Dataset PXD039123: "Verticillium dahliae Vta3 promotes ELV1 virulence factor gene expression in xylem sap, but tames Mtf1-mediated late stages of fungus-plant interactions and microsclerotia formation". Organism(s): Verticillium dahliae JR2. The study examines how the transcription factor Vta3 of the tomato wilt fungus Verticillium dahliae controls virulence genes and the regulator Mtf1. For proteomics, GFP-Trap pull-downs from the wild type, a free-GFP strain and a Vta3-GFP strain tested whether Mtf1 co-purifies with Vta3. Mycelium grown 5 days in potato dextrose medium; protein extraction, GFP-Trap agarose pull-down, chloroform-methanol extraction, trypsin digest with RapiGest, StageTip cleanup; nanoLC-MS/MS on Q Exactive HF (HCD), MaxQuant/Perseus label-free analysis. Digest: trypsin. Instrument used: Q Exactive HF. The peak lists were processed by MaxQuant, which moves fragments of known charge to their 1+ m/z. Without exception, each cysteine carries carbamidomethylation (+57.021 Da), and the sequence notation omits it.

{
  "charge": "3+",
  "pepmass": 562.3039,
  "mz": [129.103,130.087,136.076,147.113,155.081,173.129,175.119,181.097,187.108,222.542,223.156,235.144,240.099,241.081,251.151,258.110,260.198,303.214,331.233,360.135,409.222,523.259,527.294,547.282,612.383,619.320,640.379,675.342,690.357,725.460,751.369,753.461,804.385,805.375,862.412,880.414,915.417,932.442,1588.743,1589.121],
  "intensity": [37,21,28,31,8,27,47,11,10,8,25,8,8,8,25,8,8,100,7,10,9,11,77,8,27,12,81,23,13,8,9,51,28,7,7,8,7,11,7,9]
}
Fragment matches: 303.214 [y2], 640.379 [b5], 527.294 [b4], 753.461 [b6], 175.119 [y1], 804.385 [y6], 612.383 [a5], 675.342 [y5], 932.442 [y7], 547.282 [y4], 240.099 [internal EQ-H2O], 258.110 [internal EQ], 915.417 [y7-NH3]
ID: LREQILQEQEDKR (confident)
Modifications: none; Molecular formula: C70H121N23O25; Monoisotopic mass: 1683.8904 Da; Precursor mass error: -0.3 ppm; Matched intensity: 56%; Backbone bonds with an ion: 8 of 12; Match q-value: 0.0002; Stretches of unproven order: L1-Q4, E10-D11